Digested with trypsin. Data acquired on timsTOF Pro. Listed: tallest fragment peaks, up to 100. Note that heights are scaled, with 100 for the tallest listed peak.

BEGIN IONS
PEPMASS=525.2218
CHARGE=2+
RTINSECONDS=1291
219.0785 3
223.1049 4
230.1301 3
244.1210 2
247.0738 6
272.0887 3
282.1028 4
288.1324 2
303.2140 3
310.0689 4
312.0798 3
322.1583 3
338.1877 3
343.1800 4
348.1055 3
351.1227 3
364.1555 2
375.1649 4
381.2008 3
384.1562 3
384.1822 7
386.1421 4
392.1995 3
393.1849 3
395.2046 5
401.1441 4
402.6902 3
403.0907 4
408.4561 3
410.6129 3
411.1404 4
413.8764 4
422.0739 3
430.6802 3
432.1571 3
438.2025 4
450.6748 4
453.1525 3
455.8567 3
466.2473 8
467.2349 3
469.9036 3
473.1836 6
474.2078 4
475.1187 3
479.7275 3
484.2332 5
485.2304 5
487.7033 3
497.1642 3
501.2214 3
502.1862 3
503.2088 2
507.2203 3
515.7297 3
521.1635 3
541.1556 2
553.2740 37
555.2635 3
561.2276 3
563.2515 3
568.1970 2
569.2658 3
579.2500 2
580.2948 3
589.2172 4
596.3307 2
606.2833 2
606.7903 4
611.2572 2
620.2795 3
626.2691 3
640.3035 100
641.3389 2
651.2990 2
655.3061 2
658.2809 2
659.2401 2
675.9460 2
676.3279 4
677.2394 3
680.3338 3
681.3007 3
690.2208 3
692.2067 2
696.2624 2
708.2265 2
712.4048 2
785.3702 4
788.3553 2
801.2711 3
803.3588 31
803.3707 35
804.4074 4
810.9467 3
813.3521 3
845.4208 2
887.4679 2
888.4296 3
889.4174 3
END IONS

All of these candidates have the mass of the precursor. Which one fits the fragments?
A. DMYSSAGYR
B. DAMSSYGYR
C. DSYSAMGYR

A - DMYSSAGYR. Totals of matched b and y ions: 8 for A, 2 for B and 2 for C.

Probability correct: 0.99
Labelled peaks: y2 = 338.1877 | y3 = 395.2046 | y4 = 466.2473 | y5 = 553.2740 | y6 = 640.3035 | y7 = 803.3707 | b2 = 247.0738 | b4 = 497.1642 | y7-H2O = 785.3702 | y7-H2O++ = 393.1849 | a2 = 219.0785